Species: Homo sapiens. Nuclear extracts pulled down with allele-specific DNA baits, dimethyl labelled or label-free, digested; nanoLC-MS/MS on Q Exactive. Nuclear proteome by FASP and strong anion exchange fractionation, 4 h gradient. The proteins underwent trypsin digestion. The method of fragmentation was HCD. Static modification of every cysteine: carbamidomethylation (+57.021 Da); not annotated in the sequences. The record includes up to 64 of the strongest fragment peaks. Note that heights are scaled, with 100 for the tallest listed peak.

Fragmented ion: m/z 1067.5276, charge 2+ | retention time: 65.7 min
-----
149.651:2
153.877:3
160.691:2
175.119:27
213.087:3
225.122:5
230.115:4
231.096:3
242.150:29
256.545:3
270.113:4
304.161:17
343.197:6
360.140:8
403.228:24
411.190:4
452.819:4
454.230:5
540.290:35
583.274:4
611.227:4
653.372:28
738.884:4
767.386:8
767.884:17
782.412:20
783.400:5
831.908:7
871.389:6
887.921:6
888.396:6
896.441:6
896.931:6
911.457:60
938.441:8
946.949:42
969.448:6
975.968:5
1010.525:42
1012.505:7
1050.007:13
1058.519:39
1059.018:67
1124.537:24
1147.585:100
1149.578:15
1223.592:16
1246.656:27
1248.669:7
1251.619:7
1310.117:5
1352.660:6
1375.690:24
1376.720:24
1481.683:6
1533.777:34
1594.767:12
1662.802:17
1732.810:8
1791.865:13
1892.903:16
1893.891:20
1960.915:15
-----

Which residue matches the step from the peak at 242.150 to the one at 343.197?
The interval measures 101.047 and matches threonine (T), residue mass 101.048.

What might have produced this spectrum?
IQTEEGTEVHVEELHVER, almost certain

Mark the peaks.
y9 = 1147.585, precursor-17^2 = 1059.018, y7 = 911.457, y8 = 1010.525, y16^2 = 946.949, precursor-18^2 = 1058.519, y4 = 540.290, y13 = 1533.777, b2 = 242.150, y5 = 653.372, y1 = 175.119, y10 = 1246.656, y11 = 1375.690, b10 = 1124.537, y3 = 403.228, y16 iso1 = 1893.891, y6 = 782.412, y14 = 1662.802, y2 = 304.161, b11 = 1223.592, y16 = 1892.903, y15 = 1791.865, b14 = 1594.767, y13^2 = 767.386, y16-17^2 = 938.441, TEE internal = 360.140, y14^2 = 831.908, b13 = 1481.683, b3 = 343.197, y15-17^2 = 887.921, b9-18 = 969.448, b8 = 888.396, y15^2 = 896.441, b4-18 = 454.230, b2-17 = 225.122, QT internal = 230.115, y12^2 = 738.884, b5-18 = 583.274, TE internal = 231.096, TE-18 internal = 213.087

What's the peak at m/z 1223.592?
The identity of the m/z 1223.592 peak is b11: the first 11 residues (IQTEEGTEVHV), charge 1+.

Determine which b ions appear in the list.
b2, b3, b8, b10, b11, b13 and b14.

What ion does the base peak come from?
Peak m/z 1147.585 -> y9: the last 9 residues (HVEELHVER), charge 1+.